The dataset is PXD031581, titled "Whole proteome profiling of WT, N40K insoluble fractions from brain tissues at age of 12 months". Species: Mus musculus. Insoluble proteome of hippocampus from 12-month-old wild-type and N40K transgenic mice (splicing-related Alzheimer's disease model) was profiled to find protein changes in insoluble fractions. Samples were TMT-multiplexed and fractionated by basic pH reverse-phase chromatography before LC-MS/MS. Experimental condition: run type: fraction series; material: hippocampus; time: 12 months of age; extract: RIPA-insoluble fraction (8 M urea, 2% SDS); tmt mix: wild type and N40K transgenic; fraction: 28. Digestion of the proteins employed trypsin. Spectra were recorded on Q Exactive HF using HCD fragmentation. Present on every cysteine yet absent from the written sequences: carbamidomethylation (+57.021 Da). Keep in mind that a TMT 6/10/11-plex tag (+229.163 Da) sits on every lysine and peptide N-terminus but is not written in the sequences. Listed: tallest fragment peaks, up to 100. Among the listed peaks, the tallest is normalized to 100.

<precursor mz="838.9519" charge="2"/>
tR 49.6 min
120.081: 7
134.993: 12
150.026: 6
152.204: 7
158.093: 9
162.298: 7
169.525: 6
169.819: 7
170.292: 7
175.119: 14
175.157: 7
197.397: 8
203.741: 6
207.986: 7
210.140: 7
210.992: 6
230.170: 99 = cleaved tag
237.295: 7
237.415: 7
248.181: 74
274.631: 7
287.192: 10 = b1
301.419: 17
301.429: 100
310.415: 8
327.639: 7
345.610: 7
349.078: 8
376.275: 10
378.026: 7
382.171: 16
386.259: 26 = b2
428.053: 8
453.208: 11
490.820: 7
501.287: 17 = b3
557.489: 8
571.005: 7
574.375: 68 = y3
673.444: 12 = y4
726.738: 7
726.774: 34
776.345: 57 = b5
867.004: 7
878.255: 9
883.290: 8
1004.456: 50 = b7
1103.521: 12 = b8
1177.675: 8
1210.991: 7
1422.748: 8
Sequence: GVDCDIDVPKT (prob. 99%)
Mods: only the fixed ones; Calculated monoisotopic mass: 1675.8857 Da; Intensity explained: 40%; Cleavages seen: 6 of 10; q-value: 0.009; Peptide ends: one end was not made by the enzyme; Residues whose order the peaks leave open: C4-D5, I6-D7, P9-T11